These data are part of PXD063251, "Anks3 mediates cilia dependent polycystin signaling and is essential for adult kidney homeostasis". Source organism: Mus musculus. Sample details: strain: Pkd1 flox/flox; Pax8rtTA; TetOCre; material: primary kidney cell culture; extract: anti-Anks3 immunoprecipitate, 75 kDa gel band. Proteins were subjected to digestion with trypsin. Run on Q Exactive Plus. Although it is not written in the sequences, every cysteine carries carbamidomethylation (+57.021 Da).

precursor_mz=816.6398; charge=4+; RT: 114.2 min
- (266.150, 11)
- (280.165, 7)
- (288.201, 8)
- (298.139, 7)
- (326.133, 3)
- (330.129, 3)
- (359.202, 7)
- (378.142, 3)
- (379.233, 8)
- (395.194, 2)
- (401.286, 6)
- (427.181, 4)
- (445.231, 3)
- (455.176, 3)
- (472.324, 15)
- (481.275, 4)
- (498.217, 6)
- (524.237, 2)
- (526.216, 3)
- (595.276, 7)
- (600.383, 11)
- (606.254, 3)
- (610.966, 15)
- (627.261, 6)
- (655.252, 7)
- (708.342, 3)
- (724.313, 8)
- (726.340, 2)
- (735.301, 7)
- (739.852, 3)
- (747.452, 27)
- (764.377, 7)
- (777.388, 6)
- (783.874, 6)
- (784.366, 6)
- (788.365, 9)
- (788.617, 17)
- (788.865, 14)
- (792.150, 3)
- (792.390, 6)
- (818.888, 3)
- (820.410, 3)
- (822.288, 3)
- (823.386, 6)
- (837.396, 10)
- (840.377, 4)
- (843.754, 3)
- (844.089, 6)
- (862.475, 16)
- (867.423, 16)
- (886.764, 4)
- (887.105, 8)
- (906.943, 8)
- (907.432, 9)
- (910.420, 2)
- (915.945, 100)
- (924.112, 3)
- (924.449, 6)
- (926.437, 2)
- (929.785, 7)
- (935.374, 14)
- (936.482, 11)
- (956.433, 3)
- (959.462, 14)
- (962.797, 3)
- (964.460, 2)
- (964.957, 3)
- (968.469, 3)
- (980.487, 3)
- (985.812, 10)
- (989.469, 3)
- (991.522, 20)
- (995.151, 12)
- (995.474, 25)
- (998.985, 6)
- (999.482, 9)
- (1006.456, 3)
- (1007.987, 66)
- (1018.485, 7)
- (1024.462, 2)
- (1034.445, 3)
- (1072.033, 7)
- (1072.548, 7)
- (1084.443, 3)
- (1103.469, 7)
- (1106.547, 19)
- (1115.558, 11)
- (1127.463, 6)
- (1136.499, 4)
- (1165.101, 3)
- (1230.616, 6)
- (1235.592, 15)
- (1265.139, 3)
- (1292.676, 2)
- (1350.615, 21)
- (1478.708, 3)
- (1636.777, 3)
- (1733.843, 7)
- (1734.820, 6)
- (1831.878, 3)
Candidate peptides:
1) LPS[Phospho]VEEAEVSKPSPPASKDEDEDFQAILR [0.95]
PTMs: phosphorylation on S3 | Formula: C138H220N35O54P | Calculated monoisotopic mass: 3262.5282 Da | Precursor error: +0.6 ppm | Share of listed intensity explained: 72% | Bond coverage: 25 of 28 | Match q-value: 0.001
Explained peaks: 915.945 y16++, 1007.987 y18++, 747.452 y6, 1350.615 y11, 991.522 y8, 1106.547 y9, 788.617 y28++++ 13C, 867.423 y15++, 862.475 y7, 1235.592 y10, 610.966 y16+++, 472.324 y4, 935.374 b8, 788.865 y28++++ 13C2, 959.462 y17++, 1115.558 y20++, 266.150 int PPA, 600.383 y5, 936.482 b9-H3PO4, 837.396 b8-H3PO4, 999.482 y18-NH3++, 788.365 y28++++, 907.432 y16-NH3++, 379.233 b4-H3PO4, 288.201 y2, 906.943 y16-H2O++, 887.105 y24+++ 13C, 280.165 b3-H3PO4, 929.785 y25+++, 1018.485 y27+++, 1733.843 y15, 1103.469 b10-H2O, 1072.033 y19++, 735.301 b6, 844.089 y23+++ 13C, 401.286 y3, 998.985 y18-H2O++, 481.275 int PPASK, 886.764 y24+++, 606.254 b5, 843.754 y23+++, 378.142 b3, 962.797 y26+++, 1165.101 y21++, 818.888 y14++, 1006.456 b19-NH3++, 1636.777 y14, 330.129 int EEA, 1478.708 y12, 1265.139 y23++, 739.852 y12++, 1034.445 b9, 792.150 precursor-H3PO4++++